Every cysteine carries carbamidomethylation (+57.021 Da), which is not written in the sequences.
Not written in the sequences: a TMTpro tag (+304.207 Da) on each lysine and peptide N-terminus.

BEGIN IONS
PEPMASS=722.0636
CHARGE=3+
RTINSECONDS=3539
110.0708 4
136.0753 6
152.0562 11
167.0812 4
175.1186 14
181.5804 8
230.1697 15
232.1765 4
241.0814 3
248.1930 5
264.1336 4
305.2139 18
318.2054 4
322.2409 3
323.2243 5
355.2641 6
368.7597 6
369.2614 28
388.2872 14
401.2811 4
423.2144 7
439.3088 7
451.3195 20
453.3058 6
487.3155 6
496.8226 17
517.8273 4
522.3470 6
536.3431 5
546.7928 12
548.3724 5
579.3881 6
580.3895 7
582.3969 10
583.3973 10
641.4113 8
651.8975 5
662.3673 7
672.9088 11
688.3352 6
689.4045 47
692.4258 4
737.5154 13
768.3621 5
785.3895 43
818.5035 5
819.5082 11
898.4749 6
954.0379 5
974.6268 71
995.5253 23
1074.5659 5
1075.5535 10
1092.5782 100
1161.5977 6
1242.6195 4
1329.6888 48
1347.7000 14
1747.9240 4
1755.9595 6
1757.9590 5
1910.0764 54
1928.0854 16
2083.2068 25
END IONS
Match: KPAS[+79.9663]PPLPAGQQER, 99%
Mods: phosphorylation on S4
Molecular formula: C80[13C]14H157N22[15N]4O29P
Intensity explained: 55%
Organism: Mus musculus
Neutral mass: 2163.169 Da
Residues the ladder does not order: P2-A3, A9-E13
Ion assignments:
m/z 1092.58: y10
m/z 974.63: b4-H3PO4
m/z 1329.69: y13-H3PO4
m/z 689.40: prec-H3PO4 3+
m/z 785.39: y7
m/z 369.26: b1 2+
m/z 995.53: y9
m/z 305.21: whole tag
m/z 175.12: y1
m/z 737.52: b1
m/z 546.79: y10 2+
m/z 1075.55: y10-NH3
m/z 641.41: b7-H3PO4 2+
m/z 453.31: b3 2+
m/z 688.34: y6
m/z 898.47: y8
m/z 1161.60: y11-H3PO4
m/z 768.36: y7-NH3
m/z 1074.57: y10-H2O
m/z 536.34: b5-H3PO4 2+

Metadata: organism=Mus musculus. Sample details: material: chondrocytes; extract: phosphopeptide enriched (Fe-NTA); fraction: 04. The protein sample was treated with trypsin for digestion. Data were collected on Orbitrap Fusion Lumos.